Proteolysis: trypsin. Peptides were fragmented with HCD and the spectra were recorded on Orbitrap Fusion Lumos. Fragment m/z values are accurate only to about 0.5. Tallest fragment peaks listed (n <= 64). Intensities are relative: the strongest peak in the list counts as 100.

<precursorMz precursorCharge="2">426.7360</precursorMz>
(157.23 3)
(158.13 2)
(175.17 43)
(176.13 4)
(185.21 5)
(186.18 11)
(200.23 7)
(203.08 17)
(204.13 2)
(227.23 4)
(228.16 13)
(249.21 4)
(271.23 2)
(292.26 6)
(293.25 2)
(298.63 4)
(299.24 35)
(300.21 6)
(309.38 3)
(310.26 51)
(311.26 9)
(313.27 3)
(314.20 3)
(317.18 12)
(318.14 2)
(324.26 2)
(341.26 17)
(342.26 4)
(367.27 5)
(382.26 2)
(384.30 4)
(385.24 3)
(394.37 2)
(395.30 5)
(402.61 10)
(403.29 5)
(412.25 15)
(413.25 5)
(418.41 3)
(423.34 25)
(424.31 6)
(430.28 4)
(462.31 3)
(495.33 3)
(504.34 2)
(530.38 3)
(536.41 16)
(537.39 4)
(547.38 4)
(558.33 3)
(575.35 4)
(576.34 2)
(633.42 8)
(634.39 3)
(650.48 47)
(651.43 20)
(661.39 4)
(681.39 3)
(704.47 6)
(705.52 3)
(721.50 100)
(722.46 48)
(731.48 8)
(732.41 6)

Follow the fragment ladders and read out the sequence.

From precursor m/z 426.7360 and charge 2+, the neutral mass comes to 851.457 Da.

Reading from the C-terminal end, the y series starts at water plus a proton (19.018):
y2 310.26: +291.24 = a gap, perhaps C(+57.02) + M, or K/Q + Y
y3 423.34: +113.08 = L/I
y4 536.41: +113.07 = L/I
y5 650.48: +114.07 = N
y6 721.50: +71.02 = A
Mass difference, last y ion to MH+: 130.96 = M

b series from the N-terminal end, starting value H+ (1.007):
b2 203.08: +202.07 = a gap, perhaps A + M, or D + S, or T + T
b3 317.18: +114.10 = N
b4 430.28: +113.10 = L/I
Difference between MH+ less water and the last b ion: 404.17 = a gap, not read here

These singly charged ions give only part of the sequence: MANLL[291.24 Da]. L = Leu or Ile.

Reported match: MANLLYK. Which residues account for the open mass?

The gap of 291.24 is YK, calculated 291.158.
The peptide's calculated mass is 851.458 Da.

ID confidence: confident, 99%
Peak annotations:
y(2) 310.26
y(3) 423.34
y(4) 536.41
y(5) 650.48
y(6) 721.50
b(2) 203.08
b(3) 317.18
b(4) 430.28
y(2)-H2O 292.26
y(5)-NH3 633.42
y(6)-NH3 704.47
b(2)-H2O 185.21
b(3)-H2O 299.24
b(4)-H2O 412.25
a(2) 175.17
y(3) isotope 424.31
y(4) isotope 537.39
y(5)-NH3 isotope 634.39
y(5) isotope 651.43
y(6)-NH3 isotope 705.52
y(6) isotope 722.46